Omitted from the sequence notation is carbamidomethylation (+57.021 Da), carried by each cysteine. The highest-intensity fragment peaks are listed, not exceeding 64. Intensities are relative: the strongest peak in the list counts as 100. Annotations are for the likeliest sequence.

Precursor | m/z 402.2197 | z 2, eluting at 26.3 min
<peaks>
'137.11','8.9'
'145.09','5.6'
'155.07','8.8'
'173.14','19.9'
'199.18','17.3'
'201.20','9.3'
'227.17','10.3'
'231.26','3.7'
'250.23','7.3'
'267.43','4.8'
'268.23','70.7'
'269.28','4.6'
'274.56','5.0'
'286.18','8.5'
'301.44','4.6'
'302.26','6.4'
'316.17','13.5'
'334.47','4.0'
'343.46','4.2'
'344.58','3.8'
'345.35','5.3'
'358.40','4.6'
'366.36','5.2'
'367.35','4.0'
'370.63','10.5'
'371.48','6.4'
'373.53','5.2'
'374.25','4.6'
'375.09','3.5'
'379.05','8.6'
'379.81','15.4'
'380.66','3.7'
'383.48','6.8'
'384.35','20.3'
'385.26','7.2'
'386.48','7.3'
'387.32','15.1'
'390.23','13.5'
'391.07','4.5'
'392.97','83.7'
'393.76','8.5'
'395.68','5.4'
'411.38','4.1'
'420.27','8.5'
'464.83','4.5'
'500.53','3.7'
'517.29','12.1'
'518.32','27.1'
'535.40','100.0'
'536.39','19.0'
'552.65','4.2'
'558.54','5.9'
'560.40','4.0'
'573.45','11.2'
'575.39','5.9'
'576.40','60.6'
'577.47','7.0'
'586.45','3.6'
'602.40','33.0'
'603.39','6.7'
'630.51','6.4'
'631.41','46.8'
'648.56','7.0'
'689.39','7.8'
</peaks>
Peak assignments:
mz,ion
392.97,precursor-H2O++
268.23,b3-H2O
631.41,y5
518.32,y4 or b5
173.14,b2
387.32,y3
316.17,y5++
155.07,b2-H2O
286.18,y2 or b3
145.09,a2
Top candidate: TAIMTTR(+10) (0.90)
Molecular formula: C26[13C]6H60N6[15N]4O11S | Error: +0.3 ppm | Bond coverage: 2 of 6 | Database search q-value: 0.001 | Protein match: Glutamate racemase (murI, A6QG53) | Protein positions: 101-107 | Taxon: Staphylococcus aureus | Precursor neutral mass: 802.425 Da

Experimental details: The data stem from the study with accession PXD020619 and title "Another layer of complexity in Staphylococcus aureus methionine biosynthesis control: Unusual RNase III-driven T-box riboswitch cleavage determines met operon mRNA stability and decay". Derived from Staphylococcus aureus subsp. aureus str. Newman. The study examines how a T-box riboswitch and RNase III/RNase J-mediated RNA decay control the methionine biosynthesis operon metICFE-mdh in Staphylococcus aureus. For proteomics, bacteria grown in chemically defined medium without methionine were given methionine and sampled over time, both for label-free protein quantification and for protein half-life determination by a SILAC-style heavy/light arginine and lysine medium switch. Enzymatic digestion was performed using trypsin. MS/MS fragmentation: CID. Fragment masses are of low resolution, good to about 0.5 m/z.